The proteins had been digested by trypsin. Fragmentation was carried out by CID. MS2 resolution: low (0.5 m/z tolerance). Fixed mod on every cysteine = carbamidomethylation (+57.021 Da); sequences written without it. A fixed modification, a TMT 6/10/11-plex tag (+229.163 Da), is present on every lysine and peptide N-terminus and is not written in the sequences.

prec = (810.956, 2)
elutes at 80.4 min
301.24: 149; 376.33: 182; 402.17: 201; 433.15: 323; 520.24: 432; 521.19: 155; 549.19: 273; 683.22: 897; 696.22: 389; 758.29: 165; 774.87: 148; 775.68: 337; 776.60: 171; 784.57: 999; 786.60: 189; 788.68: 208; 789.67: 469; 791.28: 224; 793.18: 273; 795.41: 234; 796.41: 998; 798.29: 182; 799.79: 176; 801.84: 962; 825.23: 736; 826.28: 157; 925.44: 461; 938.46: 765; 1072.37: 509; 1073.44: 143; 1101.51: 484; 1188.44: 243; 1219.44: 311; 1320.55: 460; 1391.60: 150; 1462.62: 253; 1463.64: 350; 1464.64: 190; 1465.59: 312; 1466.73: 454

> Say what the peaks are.
301.24 -> b1, 376.33 -> y1, 402.17 -> b2, 433.15 -> y2, 520.24 -> y3, 549.19 -> b3, 683.22 -> y4, 696.22 -> b4, 796.41 -> y5, 801.84 -> prec-H2O²⁺, 825.23 -> b5, 826.28 -> b5 13C, 925.44 -> y6, 938.46 -> b6, 1072.37 -> y7, 1073.44 -> y7 13C, 1101.51 -> b7, 1188.44 -> b8, 1219.44 -> y8, 1320.55 -> y9

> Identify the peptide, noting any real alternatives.
1) ATFFEIYSGK, 99%

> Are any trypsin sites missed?
No site was missed.

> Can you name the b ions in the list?
b1, b2, b3, b4, b5, b6, b7 and b8.